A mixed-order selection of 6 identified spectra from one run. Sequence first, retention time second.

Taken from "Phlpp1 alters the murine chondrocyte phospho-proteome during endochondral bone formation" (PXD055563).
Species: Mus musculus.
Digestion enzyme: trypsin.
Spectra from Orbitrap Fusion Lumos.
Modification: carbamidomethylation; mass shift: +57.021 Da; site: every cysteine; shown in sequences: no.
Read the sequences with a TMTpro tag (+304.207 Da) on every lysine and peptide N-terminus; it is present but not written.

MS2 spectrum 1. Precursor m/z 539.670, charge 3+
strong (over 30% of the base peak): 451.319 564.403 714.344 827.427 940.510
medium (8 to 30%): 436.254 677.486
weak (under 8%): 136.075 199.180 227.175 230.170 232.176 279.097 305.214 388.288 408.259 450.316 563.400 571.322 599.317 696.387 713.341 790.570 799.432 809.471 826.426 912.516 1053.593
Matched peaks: {"b3+": 714.344, "b4+": 827.427, "y1+": 451.319, "y2+": 564.403, "b5+": 940.510, "y3+": 677.486, "b1+": 436.254, "a4+": 799.432, "internal-LL-CO": 199.180, "b2+": 599.317, "tag ion": 305.214, "a5+": 912.516, "b6+": 1053.593, "internal-YD": 279.097, "a1+": 408.259, "internal-LL": 227.175, "imm. Y": 136.075, "y4+": 790.570, "a2+": 571.322}
Suggested sequence: MYDLLLLK
Conf.: very strong, 99%
Runners-up: nothing close
Recorded at 119.0 min

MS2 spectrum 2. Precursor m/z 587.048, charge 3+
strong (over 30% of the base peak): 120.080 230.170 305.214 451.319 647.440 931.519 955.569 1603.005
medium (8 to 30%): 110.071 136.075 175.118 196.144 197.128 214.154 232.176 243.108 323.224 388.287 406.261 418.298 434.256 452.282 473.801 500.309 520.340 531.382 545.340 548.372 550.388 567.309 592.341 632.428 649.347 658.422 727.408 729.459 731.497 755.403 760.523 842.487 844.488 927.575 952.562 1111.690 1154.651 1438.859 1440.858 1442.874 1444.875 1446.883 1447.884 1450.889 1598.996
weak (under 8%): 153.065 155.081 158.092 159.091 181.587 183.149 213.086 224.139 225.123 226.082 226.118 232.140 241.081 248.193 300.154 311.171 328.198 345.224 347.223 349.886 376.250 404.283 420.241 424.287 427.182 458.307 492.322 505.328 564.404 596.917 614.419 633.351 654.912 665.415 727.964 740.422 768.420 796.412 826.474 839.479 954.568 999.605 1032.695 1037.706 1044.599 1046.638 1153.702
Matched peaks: {"y1+": 451.319, "y3+": 647.440, "tag ion": 305.214, "imm. F": 120.080, "b2+": 567.309, "b3++": 500.309, "b1+": 452.282, "y2+": 550.388, "y4+": 760.523, "y5++": 596.917, "a1+": 424.287, "b3+": 999.605, "b6++": 654.912}
Suggested sequence: FDKLPVK
Conf.: very strong, 99%
Runners-up: nothing close
Recorded at 81.2 min

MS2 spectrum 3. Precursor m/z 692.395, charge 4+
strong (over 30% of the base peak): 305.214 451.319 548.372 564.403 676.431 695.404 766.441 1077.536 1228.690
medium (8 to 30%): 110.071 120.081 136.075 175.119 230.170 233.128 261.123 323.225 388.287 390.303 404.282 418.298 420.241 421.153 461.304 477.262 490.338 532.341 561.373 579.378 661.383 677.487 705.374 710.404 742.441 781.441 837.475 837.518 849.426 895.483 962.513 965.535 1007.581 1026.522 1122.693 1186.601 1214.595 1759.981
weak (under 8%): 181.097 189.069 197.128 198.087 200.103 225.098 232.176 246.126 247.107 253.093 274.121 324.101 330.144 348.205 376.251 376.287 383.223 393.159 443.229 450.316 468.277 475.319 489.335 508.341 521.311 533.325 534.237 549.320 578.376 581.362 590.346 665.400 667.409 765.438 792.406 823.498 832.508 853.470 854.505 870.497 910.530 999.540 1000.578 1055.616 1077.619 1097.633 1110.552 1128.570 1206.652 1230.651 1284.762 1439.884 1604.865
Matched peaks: {"y1+": 451.319, "y3+": 676.431, "tag ion": 305.214, "b8+": 1077.536, "imm. H": 110.071, "y6+": 1007.581, "b9+": 1214.595, "y2+": 579.378, "b4+": 705.374, "b2+": 477.262, "b6+": 849.426, "b11+": 1759.981, "b7+": 962.513, "imm. F": 120.081, "a9+": 1186.601, "b3+": 590.346, "y7+": 1439.884, "b5+": 792.406, "y4+": 823.498, "y5+": 910.530}
Suggested sequence: GDLDSGLDHLKPSFPQK
Conf.: very strong, 99%
Runners-up: nothing close
Looks chimeric with: YLEANMTQSALPK, 3+, precursor 692.06. Ions: y2+ 548.372, b2+ 581.362, b3+ 710.404, b4+ 781.441, b5+ 895.483, b6+ 1026.522
Recorded at 86.7 min

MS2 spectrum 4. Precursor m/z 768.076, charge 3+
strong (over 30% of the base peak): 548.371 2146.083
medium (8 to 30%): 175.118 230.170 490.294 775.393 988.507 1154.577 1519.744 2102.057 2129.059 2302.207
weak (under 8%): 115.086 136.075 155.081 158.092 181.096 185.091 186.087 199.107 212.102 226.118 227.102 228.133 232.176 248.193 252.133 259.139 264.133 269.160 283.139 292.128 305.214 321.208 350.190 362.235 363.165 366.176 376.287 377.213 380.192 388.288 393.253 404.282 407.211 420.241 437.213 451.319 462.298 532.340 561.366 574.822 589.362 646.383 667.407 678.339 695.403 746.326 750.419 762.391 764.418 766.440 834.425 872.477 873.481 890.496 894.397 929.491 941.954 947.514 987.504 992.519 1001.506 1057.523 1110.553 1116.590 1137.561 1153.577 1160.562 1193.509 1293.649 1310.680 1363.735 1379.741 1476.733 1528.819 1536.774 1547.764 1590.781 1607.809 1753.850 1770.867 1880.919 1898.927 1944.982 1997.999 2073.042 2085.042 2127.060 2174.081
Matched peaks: {"y11+": 1154.577, "prec+": 2302.207, "y14-NH3+": 1519.744, "y7+": 775.393, "y1+": 175.118, "tag ion": 305.214, "b1+": 404.282, "y3+": 377.213, "b3+": 695.403, "b2+": 532.340, "b4+": 766.440, "y12+": 1310.680, "y12-NH3+": 1293.649, "a1+": 376.287, "y16+": 1770.867, "y17+": 1898.927, "y14+": 1536.774, "imm. Y": 136.075, "y15+": 1607.809, "y10+": 1057.523, "internal-PGPQ": 380.192, "y15-NH3+": 1590.781, "y16-NH3+": 1753.850, "y17-H2O+": 1880.919, "y1-NH3+": 158.092, "internal-QYA": 363.165, "y11-NH3+": 1137.561, "internal-GPQ": 283.139, "prec-NH3+++": 762.391, "y2-NH3+": 259.139, "b7++": 574.822, "a3+": 667.407, "b11++": 764.418, "internal-PGP": 252.133, "y6+": 678.339}
Suggested sequence: VQYAPERPGPQPTAETTR
Conf.: very strong, 99%
Runners-up: nothing close
Recorded at 48.2 min

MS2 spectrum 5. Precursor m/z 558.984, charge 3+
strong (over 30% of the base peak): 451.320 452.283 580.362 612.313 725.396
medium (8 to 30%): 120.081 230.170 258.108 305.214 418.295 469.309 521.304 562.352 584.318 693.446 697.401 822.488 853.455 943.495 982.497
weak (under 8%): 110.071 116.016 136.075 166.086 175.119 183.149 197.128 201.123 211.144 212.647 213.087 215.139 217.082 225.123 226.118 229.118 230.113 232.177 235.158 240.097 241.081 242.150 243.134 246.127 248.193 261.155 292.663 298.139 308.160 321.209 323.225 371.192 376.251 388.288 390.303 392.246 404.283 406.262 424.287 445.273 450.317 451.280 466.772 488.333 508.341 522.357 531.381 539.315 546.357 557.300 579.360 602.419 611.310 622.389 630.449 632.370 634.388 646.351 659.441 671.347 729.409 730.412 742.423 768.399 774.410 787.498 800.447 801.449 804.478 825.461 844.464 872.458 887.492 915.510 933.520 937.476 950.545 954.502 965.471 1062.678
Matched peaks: {"b2+": 612.313, "y2+": 580.362, "y1+": 451.320, "b1+": 452.283, "b3+": 725.396, "b5+": 982.497, "y3+": 693.446, "a3+": 697.401, "y2-H2O+": 562.352, "b4+": 853.455, "a2+": 584.318, "tag ion": 305.214, "imm. F": 120.081, "y4+": 822.488, "internal-QE": 258.108, "a1+": 424.287, "internal-EI-CO": 215.139, "a5+": 954.502, "internal-QE-H2O": 240.097, "internal-IQ": 242.150, "y4-H2O+": 804.478, "a4+": 825.461, "y5-NH3+": 933.520, "b5-NH3+": 965.471, "internal-QE-CO": 230.113, "internal-EI": 243.134, "y5-H2O++": 466.772, "internal-EI-H2O": 225.123, "internal-IQE": 371.192, "y5+": 950.545}
Suggested sequence: FCIQEIEK
Conf.: very strong, 99%
Runners-up: nothing close
Recorded at 91.9 min

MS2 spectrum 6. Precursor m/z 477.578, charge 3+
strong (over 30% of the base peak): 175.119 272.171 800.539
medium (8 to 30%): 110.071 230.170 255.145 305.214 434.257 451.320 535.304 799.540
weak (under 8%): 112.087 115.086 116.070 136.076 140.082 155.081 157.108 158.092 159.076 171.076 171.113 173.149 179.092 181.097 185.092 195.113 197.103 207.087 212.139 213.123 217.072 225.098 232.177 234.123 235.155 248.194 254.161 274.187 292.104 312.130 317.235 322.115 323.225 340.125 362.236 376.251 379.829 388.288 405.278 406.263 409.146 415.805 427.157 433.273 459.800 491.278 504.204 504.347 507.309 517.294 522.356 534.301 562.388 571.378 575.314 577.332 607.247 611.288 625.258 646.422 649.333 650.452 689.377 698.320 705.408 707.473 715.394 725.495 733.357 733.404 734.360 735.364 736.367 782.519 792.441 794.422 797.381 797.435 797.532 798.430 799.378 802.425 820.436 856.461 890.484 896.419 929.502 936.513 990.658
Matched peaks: {"y2+": 272.171, "y1+": 175.119, "imm. H": 110.071, "b2+": 535.304, "b1+": 434.257, "tag ion": 305.214, "y2-NH3+": 255.145, "y1-NH3+": 158.092, "internal-SH": 225.098, "b5+": 820.436, "internal-HSD": 340.125, "b5-H2O+": 802.425, "a1+": 406.263, "b4+": 733.404, "a2+": 507.309, "y2-H2O+": 254.161, "b4-H2O+": 715.394, "b2-H2O+": 517.294, "imm. R-NH3": 112.087, "internal-SH-CO": 197.103, "internal-PTSHSD": 625.258, "a5+": 792.441, "a4+": 705.408, "internal-SHSD": 427.157, "y6+": 698.320, "y1-H2O+": 157.108, "y5+": 611.288, "internal-HSD-H2O": 322.115, "internal-SH-H2O": 207.087, "y8+": 896.419, "internal-SHS": 312.130}
Suggested sequence: ETPTSHSDPR
Conf.: very strong, 99%
Runners-up: nothing close
Recorded at 19.9 min